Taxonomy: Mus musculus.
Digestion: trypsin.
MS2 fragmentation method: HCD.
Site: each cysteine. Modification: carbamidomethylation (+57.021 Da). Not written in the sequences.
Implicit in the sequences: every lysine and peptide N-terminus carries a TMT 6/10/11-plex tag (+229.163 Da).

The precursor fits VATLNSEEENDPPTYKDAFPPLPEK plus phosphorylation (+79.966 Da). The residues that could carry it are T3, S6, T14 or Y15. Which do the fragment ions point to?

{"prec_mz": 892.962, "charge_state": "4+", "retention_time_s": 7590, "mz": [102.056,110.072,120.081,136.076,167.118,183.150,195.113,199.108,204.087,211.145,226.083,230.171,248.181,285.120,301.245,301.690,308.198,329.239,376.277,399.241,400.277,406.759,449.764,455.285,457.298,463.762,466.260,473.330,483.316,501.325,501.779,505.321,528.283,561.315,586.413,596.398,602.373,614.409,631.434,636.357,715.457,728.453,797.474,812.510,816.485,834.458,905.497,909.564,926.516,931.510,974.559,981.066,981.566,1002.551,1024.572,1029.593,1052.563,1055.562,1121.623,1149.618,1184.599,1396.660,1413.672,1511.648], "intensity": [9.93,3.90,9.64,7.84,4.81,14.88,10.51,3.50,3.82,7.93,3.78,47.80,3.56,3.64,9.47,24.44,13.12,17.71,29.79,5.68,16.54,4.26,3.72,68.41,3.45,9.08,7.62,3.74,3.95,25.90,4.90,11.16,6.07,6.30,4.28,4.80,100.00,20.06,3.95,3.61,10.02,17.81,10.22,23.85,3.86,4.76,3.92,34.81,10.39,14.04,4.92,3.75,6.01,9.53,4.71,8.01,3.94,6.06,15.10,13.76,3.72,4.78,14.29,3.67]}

The residue carrying it is S6: VATLNS(ph)EEENDPPTYKDAFPPLPEK. Supporting ion data: b3 at 501.325, b4 at 614.409 and b5 at 728.453. Fit: S6, not T3. Compatible with y13^2 at 981.066, y14^2 at 1029.593 and b11 at 1511.648: S6. Not compatible: T14. Looking at y13^2 at 981.066, y14^2 at 1029.593 and b11 at 1511.648, the match is with S6, not with Y15.

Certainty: very high
Assignments: 102.056 imm E | 120.081 imm F | 136.076 imm Y | 167.118 PP-CO internal | 183.150 PL-CO internal | 195.113 PP internal | 199.108 PT internal | 211.145 PL internal | 230.171 whole tag | 301.245 a1 | 301.690 y3^2 | 308.198 PPL internal | 329.239 b1 | 376.277 y1 | 400.277 b2 | 406.759 y5^2 | 455.285 y6^2 | 473.330 a3 | 483.316 b3-H2O | 501.325 b3 | 505.321 y2 | 586.413 a4 | 596.398 b4-H2O | 602.373 y3 | 614.409 b4 | 636.357 YKD internal | 715.457 y4 | 728.453 b5 | 797.474 b6-H3PO4 | 812.510 y5 | 816.485 PPTYK internal | 834.458 PTYKD internal | 905.497 PTYKDA internal | 909.564 y6 | 926.516 b7-H3PO4 | 931.510 PPTYKD internal | 981.066 y13^2 | 981.566 y13^2 iso1 | 1029.593 y14^2 | 1055.562 b8-H3PO4 | 1184.599 b9-H3PO4 | 1413.672 b11-H3PO4 | 1511.648 b11